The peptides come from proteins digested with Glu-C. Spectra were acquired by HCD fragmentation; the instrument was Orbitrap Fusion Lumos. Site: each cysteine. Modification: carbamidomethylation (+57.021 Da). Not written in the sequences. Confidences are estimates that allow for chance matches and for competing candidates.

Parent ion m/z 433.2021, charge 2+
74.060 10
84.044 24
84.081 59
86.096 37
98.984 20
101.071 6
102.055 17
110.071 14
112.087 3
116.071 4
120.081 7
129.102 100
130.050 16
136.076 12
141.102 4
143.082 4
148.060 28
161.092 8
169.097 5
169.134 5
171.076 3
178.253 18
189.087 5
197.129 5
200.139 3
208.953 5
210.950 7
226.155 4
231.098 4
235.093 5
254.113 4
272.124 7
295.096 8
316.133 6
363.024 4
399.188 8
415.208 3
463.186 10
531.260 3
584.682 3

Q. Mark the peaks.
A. imm. L/I (86.096) | y1 (148.060) | imm. E-H2O (84.044) | imm. E (102.055) | y1-H2O (130.050) | y4 (463.186) | a1 (74.060) | a2 (161.092) | y2 (295.096) | y4-CH4SO (399.188) | b3-H2O (272.124) | int. PAM(+15.99) (316.133) | b2 (189.087) | y2-CH4SO (231.098) | b2-H2O (171.076)

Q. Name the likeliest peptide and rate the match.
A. TSTIPAM(+15.99)E
Est. probability: 99%

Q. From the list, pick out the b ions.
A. b2.